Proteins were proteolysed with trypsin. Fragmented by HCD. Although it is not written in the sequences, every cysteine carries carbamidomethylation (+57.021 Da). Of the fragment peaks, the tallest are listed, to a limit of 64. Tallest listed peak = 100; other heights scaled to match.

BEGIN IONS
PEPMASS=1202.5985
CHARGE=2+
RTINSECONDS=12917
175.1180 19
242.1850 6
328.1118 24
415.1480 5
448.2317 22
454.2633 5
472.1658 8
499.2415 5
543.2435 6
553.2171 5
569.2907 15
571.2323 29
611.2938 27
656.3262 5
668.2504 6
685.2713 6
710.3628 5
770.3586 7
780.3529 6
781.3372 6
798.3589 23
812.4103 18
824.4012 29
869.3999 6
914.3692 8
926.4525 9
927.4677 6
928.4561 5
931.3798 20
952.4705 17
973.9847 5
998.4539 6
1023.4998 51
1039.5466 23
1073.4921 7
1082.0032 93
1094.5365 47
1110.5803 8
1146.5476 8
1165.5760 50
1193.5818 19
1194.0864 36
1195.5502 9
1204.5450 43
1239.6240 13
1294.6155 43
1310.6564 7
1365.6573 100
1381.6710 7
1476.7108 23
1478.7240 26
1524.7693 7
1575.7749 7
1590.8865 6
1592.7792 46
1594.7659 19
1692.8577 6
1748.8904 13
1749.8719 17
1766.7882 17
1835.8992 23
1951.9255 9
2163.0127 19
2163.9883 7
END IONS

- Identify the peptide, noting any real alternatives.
  LKPDDSGVNIAEAAAQNVYCLR
Chance of being right: 99%

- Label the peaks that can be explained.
  1365.6573 → y12
1082.0032 → y20++
1023.4998 → y8
1165.5760 → y10
1094.5365 → y9
1592.7792 → y14
1294.6155 → y11
1194.0864 → parent-NH3++
824.4012 → y6
571.2323 → PDDSGV internal
611.2938 → y4
1478.7240 → y13
328.1118 → PDD internal
1039.5466 → b10
1835.8992 → y17
448.2317 → y3
1193.5818 → parent-H2O++
2163.0127 → y20
175.1180 → y1
812.4103 → b8
952.4705 → y7
569.2907 → b5
1239.6240 → b12
926.4525 → b9
1110.5803 → b11
472.1658 → PDDSG internal
1073.4921 → y20-NH3++
1310.6564 → b13
242.1850 → b2
710.3628 → y5
454.2633 → b4
656.3262 → b6

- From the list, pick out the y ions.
  y1, y3, y4, y5, y6, y7, y8, y9, y10, y11, y12, y13, y14, y17 and y20.

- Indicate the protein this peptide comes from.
  DNA topoisomerase 2-binding protein 1 (TOPBP1, Q92547), residues 1444 to 1465.